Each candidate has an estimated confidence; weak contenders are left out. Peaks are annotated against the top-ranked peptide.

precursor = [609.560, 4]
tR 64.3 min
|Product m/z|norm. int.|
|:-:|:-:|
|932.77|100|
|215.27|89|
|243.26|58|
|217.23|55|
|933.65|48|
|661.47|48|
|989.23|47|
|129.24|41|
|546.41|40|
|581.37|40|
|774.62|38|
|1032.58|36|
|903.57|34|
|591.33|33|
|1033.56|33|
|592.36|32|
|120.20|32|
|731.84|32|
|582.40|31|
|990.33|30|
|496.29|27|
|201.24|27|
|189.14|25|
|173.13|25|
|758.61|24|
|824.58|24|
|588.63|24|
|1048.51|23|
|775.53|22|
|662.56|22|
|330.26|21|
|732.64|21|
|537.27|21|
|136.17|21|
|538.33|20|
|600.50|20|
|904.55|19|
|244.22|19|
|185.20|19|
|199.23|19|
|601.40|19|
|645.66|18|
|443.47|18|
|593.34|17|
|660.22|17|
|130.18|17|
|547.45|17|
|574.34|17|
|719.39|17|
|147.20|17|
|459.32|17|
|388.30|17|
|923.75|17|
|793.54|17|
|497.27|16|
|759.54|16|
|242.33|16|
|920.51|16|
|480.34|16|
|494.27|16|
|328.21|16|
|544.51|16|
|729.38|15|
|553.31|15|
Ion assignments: y16 2+ 932.77, a2 215.27, b2 243.26, y6 661.47, y17 2+ or b17 2+ 989.23, y1-H2O 129.24, y5 546.41, y7 774.62, y9 1032.58, y8 903.57, y19 3+ 731.84, y14 2+ 824.58, b10 2+ 588.63, y7 M+1 775.53, y6 M+1 662.56, b3 330.26, y8 M+1 904.55, y5 M+1 547.45, y1 147.20, b4 or y4 459.32, y3 388.30
Match: LESEISEMKQDIEELDSALKK
How sure: 99%
Close rivals: none
Modified residues: none
Theoretical neutral mass: 2434.2149 Da
Explained intensity: 44%
Cleavages seen: 12 of 20
Precursor neutral mass: 2434.211 Da

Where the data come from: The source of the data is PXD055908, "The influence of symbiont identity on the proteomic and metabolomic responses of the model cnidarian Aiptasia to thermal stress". Biological source: Exaiptasia diaphana. The sample: material: host tissue fraction (symbionts removed). Enzymatic digestion was performed using trypsin. The spectra come from Orbitrap Fusion Lumos, and fragmentation was by HCD. Fragment tolerance: 0.5 m/z.